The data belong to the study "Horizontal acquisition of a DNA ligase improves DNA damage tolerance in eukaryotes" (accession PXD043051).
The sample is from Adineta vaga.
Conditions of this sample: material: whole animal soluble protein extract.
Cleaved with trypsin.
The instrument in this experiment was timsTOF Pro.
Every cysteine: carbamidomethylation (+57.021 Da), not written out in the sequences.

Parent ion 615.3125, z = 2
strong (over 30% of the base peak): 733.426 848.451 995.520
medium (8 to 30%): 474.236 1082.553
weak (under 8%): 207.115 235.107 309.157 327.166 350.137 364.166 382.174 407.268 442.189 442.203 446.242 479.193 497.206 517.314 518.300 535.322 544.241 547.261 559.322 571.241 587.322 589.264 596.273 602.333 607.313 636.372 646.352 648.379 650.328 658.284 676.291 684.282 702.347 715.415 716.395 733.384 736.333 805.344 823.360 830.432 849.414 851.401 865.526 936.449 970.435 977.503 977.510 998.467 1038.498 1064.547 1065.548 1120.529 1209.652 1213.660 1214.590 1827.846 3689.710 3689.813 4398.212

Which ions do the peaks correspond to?
y3 (407.27), y4 (535.32), y5 (636.37), y6 (733.43), y7 (848.45), y8 (995.52), y9 (1082.55), b2 (235.11), b3 (382.17), b4 (497.21), b7 (823.36), b8 (970.44), y4-H2O (517.31), y4-NH3 (518.30), y6-H2O (715.42), y6-NH3 (716.40), y7-H2O (830.43), y8-H2O (977.51), y9-H2O (1064.55), b3-H2O (364.17), b4-H2O (479.19), b7-H2O (805.34), a2 (207.12), internal-PTQ-H2O (309.16), internal-PTQ (327.17), internal-SFD (350.14), internal-PTQF (474.24), internal-PTQFI (587.32), y9-H2O isotope (1065.55)

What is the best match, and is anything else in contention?
FSFDPTQFIK (prob. 99%)

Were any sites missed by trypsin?
No, none.

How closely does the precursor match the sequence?
Expected m/z 615.3137; deviation -1.9 ppm.

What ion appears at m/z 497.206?
The ion at m/z 497.206 is b4, corresponding to the first 4 residues (FSFD), charge 1+.

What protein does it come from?
Beta'-coat protein (B5AH80), residues 880 to 889 (not unique: other genes encoding it, 3).